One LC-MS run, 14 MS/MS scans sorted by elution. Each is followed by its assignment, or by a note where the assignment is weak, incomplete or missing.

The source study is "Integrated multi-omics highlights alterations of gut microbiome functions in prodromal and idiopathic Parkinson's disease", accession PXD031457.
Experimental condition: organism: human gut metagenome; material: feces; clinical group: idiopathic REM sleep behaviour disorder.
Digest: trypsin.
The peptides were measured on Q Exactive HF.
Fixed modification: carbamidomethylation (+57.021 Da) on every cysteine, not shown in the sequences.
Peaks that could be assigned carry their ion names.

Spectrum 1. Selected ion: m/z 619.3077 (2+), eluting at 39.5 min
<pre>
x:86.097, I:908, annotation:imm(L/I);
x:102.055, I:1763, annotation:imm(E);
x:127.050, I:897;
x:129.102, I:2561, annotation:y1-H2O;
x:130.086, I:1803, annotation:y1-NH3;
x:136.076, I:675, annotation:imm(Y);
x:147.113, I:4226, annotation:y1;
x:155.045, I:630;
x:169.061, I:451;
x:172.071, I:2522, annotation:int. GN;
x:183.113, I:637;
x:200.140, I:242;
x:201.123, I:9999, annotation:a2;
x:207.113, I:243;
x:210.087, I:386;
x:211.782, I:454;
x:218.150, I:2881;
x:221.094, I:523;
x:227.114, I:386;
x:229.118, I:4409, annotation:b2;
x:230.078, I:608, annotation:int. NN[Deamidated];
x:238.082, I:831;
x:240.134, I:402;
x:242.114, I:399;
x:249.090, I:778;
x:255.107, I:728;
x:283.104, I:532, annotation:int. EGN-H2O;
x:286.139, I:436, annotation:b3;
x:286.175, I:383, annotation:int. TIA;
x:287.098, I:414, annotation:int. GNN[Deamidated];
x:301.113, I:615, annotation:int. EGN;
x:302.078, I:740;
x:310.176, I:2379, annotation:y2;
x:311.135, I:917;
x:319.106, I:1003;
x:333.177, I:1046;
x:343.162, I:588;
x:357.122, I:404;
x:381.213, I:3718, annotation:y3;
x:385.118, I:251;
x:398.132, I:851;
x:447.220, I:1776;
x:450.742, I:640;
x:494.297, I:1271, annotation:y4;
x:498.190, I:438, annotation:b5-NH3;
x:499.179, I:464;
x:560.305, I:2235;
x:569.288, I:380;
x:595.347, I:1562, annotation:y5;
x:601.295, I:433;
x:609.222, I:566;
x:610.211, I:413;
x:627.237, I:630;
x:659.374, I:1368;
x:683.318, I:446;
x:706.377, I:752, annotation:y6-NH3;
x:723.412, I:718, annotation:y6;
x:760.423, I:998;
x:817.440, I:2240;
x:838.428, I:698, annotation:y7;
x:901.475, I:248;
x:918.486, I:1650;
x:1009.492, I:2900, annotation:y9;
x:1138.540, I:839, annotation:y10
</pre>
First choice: VEGNN[Deamidated]QTIAYK
P(correct): 0.95
Chemical formula: C53H84N14O20
Error: +1.8 ppm
Explained intensity: 60%
Order not shown by the fragments: none

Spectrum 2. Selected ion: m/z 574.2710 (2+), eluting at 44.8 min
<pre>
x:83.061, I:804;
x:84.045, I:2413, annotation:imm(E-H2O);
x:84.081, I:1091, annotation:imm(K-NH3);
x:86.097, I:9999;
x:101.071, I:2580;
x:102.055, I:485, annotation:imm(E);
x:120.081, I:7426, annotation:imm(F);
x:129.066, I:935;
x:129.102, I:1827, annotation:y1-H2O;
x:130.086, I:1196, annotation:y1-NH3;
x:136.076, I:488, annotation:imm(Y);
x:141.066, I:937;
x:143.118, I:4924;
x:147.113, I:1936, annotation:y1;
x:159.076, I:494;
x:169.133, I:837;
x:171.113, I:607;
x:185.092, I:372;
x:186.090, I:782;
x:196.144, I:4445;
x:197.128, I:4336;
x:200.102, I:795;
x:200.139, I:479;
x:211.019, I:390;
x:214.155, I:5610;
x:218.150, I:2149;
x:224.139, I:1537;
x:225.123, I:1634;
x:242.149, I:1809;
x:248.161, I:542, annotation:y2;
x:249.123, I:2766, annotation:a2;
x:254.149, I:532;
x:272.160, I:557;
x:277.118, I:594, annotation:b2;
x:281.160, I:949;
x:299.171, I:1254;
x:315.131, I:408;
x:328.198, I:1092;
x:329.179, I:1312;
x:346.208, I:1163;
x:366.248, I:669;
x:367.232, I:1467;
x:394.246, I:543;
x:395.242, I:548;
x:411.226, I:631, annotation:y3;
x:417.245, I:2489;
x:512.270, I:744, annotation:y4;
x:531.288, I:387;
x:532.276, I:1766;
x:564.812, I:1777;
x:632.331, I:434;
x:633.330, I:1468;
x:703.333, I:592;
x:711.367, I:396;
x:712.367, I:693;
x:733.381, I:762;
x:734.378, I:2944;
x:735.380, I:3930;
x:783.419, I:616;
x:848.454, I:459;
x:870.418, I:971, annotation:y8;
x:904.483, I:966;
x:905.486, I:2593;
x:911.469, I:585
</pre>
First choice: FEGSDVTYTK via the M+1 peak
P(correct): 0.80
Alternative assignments: something unlisted [0.20]

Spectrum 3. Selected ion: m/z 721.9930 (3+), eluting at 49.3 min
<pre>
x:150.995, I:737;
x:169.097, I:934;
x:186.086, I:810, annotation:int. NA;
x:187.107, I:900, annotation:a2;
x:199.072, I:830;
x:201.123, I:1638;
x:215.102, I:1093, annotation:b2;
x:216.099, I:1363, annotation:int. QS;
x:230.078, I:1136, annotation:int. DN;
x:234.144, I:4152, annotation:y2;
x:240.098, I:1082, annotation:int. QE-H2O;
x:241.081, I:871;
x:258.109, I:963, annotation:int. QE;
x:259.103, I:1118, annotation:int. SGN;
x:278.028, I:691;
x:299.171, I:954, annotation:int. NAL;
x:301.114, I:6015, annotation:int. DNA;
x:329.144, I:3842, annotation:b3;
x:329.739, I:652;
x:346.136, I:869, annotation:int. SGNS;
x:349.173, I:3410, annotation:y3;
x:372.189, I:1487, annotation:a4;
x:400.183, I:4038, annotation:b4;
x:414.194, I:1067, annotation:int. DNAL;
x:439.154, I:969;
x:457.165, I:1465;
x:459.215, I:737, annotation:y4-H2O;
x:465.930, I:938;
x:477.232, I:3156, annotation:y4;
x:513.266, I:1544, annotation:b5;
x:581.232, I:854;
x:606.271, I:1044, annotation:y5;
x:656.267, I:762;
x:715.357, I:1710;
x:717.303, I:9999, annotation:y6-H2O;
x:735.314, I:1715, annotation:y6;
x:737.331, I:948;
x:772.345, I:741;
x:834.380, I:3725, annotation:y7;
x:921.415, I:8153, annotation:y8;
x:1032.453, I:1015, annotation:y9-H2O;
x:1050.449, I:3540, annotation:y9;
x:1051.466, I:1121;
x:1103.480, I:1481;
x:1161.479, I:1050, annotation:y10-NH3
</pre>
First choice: VDNALQSGNSQESVT[Formyl]EQDSK
P(correct): 0.90
Chemical formula: C85H138N26O40
Error: +0.4 ppm
Explained intensity: 80%
Order not shown by the fragments: V1-D2, Q6-Q11, S19-K20

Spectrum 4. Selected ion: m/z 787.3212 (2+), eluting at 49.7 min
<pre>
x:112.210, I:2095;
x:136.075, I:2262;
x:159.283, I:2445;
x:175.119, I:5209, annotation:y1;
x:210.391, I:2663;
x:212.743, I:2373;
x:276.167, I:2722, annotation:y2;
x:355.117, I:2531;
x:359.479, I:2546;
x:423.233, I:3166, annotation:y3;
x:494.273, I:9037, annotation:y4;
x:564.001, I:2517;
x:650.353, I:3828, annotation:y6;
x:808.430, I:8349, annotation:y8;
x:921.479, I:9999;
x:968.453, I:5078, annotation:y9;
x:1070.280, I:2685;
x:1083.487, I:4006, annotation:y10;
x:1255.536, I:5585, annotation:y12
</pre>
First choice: GNM[Oxidation]GDDCGTGVAFTR
P(correct): 0.99
Chemical formula: C61H96N20O25S2
Error: -1.2 ppm
Explained intensity: 59%
Order not shown by the fragments: G1-M3, G4-D5, G8-T9, G10-V11

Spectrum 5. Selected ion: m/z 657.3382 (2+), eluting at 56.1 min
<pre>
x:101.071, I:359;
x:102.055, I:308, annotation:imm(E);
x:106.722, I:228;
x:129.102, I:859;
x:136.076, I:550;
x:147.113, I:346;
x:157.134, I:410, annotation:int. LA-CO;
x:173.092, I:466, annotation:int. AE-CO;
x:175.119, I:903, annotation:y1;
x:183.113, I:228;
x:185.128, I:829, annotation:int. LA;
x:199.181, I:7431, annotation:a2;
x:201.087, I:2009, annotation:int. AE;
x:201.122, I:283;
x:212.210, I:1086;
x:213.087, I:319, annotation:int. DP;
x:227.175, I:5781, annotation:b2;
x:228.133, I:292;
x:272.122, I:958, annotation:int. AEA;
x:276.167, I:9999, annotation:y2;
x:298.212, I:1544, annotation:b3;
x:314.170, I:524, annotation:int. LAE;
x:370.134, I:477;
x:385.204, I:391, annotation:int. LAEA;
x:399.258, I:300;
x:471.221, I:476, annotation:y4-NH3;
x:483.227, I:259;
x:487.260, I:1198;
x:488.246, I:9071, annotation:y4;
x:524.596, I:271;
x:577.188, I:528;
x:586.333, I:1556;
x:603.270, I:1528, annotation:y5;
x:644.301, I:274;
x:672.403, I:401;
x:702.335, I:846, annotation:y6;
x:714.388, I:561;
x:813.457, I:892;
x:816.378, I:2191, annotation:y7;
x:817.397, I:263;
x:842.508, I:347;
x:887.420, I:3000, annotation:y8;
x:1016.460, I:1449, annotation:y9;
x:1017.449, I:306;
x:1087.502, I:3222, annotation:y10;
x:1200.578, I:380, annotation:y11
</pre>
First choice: ILAEANVDPS[Formyl]TR
P(correct): 0.50
Alternative assignments: ILEAANVDPS[Formyl]TR [0.15]; ILEAANVDPST[Formyl]R [0.10]; something unlisted [0.25]

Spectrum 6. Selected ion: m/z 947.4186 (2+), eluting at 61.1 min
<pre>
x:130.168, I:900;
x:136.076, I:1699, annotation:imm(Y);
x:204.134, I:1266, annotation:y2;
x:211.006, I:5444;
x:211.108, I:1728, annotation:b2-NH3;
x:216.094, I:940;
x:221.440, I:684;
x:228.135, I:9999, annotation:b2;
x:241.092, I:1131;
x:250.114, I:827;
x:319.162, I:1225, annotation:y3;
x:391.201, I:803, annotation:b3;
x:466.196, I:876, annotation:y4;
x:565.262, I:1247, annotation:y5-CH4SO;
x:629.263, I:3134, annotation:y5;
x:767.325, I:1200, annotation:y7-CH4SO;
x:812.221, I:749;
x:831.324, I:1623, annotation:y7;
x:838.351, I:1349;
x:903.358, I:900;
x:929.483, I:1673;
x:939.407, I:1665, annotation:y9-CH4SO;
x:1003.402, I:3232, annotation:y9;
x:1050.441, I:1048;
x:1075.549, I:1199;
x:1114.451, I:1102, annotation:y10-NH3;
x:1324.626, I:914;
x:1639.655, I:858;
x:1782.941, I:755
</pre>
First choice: VQYNGSLQTASDYM[Oxidation]DGK via the M+1 peak
P(correct): 0.80
Alternative assignments: VQYN[Deamidated]GSLQTASDYM[Oxidation]DGK [0.15]
The extra dalton could be deamidation or an isotope peak.

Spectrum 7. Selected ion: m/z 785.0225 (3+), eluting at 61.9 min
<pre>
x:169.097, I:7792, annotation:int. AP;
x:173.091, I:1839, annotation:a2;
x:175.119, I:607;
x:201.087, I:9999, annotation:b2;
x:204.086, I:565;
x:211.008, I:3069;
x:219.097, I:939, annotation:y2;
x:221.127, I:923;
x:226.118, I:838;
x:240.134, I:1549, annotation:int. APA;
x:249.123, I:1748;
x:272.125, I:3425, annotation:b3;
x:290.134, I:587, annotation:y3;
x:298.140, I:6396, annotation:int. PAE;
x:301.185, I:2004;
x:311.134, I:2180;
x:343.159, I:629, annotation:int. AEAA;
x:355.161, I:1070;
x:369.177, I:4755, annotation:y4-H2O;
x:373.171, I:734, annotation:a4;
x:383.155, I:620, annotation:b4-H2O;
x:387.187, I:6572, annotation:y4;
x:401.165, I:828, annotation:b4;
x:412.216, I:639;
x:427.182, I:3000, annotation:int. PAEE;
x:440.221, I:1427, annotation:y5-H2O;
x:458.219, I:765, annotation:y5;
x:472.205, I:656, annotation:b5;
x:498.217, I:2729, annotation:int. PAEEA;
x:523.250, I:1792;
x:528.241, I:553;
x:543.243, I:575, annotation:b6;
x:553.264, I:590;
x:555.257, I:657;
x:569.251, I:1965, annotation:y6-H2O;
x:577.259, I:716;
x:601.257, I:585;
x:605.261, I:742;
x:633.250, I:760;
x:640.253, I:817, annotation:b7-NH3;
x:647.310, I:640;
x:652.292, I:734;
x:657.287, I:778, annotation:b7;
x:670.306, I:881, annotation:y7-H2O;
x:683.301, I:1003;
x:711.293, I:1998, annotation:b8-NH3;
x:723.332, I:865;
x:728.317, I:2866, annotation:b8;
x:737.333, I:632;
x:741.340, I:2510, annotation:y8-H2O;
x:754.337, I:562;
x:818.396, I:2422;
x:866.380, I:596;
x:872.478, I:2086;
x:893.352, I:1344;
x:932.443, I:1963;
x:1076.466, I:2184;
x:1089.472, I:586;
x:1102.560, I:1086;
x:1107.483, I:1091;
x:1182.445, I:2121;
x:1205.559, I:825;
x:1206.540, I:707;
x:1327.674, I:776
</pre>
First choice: AEAEAANAPAEEAPAAEATEAPAEA via the M+1 peak
P(correct): 0.90
Chemical formula: C97H150N26O42
Explained intensity: 62%
Order not shown by the fragments: A1-E2, P9-E20, E24-A25

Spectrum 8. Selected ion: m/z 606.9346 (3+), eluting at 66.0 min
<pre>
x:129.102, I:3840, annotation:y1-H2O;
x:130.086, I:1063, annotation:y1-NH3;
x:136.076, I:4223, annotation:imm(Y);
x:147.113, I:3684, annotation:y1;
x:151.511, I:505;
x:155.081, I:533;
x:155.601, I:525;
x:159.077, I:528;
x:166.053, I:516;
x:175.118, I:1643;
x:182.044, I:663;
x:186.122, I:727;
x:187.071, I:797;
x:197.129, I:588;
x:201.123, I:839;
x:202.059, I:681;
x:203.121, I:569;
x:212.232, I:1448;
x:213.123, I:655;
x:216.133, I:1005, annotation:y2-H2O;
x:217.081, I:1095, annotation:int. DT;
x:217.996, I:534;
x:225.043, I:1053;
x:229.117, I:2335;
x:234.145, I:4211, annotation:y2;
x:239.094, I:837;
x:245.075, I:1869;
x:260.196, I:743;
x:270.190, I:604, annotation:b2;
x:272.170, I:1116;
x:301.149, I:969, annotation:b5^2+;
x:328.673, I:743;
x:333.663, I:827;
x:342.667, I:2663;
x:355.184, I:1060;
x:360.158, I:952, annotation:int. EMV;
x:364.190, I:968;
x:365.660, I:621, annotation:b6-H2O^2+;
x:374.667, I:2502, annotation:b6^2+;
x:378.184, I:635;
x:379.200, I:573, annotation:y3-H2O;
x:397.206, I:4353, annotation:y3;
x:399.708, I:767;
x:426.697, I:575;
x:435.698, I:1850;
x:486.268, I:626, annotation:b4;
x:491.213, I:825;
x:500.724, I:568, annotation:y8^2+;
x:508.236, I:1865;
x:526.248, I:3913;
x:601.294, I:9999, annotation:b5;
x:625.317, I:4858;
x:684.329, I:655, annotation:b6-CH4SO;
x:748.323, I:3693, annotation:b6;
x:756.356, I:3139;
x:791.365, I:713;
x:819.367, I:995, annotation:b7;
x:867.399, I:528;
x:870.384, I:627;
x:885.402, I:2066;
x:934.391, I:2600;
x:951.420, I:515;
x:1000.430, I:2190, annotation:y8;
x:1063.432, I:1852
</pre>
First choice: IRDTDM[Oxidation]AEEMVN[Deamidated]YSK
P(correct): 0.90
Chemical formula: C74H119N19O30S2
Error: +0.4 ppm
Explained intensity: 48%
Order not shown by the fragments: I1-R2, D3-T4, E8-N12

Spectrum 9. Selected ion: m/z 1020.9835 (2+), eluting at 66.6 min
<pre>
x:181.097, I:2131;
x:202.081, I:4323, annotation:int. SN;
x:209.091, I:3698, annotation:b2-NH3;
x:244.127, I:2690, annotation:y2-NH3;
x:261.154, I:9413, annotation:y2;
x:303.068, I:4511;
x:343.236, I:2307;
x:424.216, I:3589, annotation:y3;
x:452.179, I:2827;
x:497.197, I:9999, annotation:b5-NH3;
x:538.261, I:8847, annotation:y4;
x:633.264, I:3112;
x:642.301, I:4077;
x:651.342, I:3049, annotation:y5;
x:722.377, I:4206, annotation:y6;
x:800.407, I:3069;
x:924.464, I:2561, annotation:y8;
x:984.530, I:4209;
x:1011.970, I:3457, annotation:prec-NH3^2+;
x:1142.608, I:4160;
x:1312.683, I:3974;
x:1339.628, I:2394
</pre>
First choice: QPSNSSTGELDTTALNYNK via the M+1 peak
P(correct): 0.90
Chemical formula: C84H134N24O35
Explained intensity: 60%
Order not shown by the fragments: Q1-D11, N18-K19

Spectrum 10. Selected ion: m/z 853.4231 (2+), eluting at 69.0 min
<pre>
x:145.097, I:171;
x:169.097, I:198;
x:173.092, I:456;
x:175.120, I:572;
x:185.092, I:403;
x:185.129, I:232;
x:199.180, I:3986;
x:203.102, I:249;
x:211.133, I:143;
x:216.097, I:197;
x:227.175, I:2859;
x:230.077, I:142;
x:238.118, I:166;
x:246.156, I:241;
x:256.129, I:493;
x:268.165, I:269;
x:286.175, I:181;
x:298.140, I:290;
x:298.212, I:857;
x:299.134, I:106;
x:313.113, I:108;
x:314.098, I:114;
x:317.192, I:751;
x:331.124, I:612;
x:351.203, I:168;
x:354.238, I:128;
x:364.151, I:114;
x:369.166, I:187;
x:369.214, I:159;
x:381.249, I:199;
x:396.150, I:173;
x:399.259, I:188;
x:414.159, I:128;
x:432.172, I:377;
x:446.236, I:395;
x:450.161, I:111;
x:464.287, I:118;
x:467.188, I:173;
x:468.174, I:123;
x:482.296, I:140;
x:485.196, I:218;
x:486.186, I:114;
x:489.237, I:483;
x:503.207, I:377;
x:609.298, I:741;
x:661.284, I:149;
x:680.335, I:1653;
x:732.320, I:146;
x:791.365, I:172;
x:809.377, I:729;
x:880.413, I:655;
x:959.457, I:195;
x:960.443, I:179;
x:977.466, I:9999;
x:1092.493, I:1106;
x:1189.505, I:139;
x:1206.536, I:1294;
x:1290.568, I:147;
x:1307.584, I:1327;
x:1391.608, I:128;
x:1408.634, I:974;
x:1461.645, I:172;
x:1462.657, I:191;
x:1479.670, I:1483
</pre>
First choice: none found

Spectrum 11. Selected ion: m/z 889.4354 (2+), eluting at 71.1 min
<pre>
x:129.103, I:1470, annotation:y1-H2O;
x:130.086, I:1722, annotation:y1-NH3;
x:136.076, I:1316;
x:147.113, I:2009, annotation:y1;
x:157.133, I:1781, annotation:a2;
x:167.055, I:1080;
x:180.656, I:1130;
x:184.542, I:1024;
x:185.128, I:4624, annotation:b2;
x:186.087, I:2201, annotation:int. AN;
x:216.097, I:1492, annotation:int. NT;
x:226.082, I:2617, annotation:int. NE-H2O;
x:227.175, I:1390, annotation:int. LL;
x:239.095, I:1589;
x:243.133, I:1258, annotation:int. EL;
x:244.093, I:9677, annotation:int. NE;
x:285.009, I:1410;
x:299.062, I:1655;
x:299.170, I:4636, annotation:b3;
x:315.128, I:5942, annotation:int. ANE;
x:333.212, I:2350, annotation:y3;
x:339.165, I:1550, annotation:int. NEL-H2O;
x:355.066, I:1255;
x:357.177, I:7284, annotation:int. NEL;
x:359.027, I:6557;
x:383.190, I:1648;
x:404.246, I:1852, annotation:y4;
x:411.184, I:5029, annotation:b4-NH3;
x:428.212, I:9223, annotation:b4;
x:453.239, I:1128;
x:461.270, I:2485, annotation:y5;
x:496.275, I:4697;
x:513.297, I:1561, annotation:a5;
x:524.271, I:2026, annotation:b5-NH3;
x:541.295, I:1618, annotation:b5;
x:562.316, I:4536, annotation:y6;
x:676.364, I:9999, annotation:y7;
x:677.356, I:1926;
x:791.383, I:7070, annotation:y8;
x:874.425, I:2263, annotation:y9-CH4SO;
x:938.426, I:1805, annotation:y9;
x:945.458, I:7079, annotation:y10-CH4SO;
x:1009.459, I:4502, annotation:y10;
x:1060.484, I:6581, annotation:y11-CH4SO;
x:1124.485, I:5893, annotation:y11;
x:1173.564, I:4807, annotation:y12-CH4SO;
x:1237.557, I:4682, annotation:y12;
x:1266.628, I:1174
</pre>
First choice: LANELLDAM[Oxidation]N[Deamidated]NTGASVK
P(correct): 0.55
Alternative assignments: LANELLDAM[Oxidation]NN[Deamidated]TGASVK [0.45]
The peaks do not settle the modification site.

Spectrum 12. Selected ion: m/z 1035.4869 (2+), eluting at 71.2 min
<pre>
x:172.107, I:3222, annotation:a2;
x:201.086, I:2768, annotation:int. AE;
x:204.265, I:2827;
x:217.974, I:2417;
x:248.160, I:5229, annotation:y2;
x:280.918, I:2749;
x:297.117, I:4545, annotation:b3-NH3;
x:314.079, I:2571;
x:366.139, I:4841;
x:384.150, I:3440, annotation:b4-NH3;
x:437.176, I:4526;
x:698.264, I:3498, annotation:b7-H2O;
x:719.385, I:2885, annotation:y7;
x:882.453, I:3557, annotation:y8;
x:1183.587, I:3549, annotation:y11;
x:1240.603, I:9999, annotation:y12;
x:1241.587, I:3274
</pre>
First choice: QANSAEDLGAETYTGEAITK via the M+1 peak
P(correct): 0.90
Chemical formula: C86H137N23O36
Explained intensity: 65%
Order not shown by the fragments: Q1-L8, A10-T12, T14-I18, T19-K20

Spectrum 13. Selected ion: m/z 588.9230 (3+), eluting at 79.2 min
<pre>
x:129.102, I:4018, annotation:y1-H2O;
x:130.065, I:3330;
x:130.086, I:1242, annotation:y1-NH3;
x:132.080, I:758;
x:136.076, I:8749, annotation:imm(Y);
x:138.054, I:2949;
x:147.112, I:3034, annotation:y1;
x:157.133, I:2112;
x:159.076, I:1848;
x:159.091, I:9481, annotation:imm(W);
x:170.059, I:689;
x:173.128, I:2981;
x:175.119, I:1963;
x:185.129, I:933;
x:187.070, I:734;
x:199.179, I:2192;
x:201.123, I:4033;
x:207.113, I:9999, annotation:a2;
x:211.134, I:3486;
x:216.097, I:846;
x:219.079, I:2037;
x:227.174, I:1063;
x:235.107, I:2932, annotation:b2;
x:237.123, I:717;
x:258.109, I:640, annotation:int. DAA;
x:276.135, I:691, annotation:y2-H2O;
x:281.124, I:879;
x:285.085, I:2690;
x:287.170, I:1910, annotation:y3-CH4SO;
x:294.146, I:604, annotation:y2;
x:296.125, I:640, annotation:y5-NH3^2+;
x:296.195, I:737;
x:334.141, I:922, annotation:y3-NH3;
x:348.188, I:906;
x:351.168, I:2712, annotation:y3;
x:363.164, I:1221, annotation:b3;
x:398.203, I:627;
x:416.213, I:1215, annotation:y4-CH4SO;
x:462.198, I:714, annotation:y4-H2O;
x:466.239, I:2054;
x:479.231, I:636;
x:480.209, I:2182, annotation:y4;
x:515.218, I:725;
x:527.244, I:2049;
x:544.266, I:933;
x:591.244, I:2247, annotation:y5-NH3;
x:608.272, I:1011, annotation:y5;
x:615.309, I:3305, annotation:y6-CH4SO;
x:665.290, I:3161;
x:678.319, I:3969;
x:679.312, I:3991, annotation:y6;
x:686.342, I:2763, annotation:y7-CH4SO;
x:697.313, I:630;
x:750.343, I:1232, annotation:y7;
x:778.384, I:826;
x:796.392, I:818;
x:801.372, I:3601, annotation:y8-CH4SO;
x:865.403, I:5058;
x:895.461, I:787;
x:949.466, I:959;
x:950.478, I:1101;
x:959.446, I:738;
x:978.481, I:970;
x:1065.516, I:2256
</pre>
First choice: SFQSTYWDAAQEGM[Oxidation]K
P(correct): 0.99
Chemical formula: C77H109N19O27S
Error: +0.6 ppm
Explained intensity: 52%
Order not shown by the fragments: S1-F2, S4-D8

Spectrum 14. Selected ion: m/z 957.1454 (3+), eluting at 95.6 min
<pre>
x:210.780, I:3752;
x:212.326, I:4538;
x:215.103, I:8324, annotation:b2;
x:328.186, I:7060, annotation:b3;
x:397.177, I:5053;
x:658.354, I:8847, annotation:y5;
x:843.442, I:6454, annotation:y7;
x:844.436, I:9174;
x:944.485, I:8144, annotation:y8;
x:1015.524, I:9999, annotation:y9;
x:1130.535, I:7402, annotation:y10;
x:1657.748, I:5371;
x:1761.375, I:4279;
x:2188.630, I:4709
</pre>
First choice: DVIAN[Deamidated]ADGQVIIGEVNQDATGQNIQQR via the M+2 peak
P(correct): 0.40
Alternative assignments: DVIANADGQVIIGEVN[Deamidated]QDATGQNIQQR via the M+2 peak [0.30]; DVIANADGQ[Deamidated]VIIGEVNQDATGQNIQQR via the M+2 peak [0.10]; DVIANADGQVIIGEVNQ[Deamidated]DATGQNIQQR via the M+2 peak [0.05]